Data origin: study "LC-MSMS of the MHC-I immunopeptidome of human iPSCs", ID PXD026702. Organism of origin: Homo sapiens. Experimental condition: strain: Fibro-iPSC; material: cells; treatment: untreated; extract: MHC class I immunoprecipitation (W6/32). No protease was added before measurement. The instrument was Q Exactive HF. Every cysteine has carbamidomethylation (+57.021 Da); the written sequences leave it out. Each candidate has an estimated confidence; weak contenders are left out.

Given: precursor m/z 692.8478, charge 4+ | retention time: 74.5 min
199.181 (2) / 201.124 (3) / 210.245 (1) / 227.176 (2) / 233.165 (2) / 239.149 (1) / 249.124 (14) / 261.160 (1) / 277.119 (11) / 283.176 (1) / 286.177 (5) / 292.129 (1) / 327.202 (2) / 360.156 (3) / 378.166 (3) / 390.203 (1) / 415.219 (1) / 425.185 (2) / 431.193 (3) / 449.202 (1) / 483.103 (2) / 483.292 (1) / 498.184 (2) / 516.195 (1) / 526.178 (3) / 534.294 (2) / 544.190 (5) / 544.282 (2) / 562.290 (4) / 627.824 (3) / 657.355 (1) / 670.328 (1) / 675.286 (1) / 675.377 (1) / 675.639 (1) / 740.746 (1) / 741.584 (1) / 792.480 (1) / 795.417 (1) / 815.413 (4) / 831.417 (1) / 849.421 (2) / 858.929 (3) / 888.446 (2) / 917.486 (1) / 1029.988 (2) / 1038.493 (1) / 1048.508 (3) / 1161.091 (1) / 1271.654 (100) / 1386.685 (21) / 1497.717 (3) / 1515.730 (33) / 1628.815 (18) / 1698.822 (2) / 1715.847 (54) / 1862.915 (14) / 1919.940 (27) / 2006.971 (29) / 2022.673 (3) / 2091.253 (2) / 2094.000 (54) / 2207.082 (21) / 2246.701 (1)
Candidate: FETALLSSGFSLEDPQTHSNRIYR
Assignment confidence: 99%
Lower-ranked matches: nothing close
Mods: none
Molecular formula: C122H186N34O40
Error: +2.0 ppm
Cleavages seen: 13 of 23
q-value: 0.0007
Protein's organism: Homo sapiens
Observed mass: 2767.362 Da
Fragment assignments: 199.181 (LL-CO internal) | 201.124 (LS internal) | 227.176 (LL internal) | 249.124 (a2) | 277.119 (b2) | 286.177 (TAL internal) | 292.129 (SGF internal) | 360.156 (b3-H2O) | 378.166 (b3) | 415.219 (ETAL internal) | 431.193 (b4-H2O) | 449.202 (b4) | 534.294 (a5) | 544.282 (b5-H2O) | 562.290 (b5) | 627.824 (y10-NH3 2+) | 657.355 (b6-H2O) | 675.377 (b6) | 831.417 (y22 3+) | 888.446 (b9-H2O) | 1038.493 (y18-H2O 2+) | 1271.654 (y10) | 1386.685 (y11) | 1497.717 (b14) | 1515.730 (y12) | 1628.815 (y13) | 1698.822 (y14-NH3) | 1715.847 (y14) | 1862.915 (y15) | 1919.940 (y16) | 2006.971 (y17) | 2094.000 (y18) | 2207.082 (y19)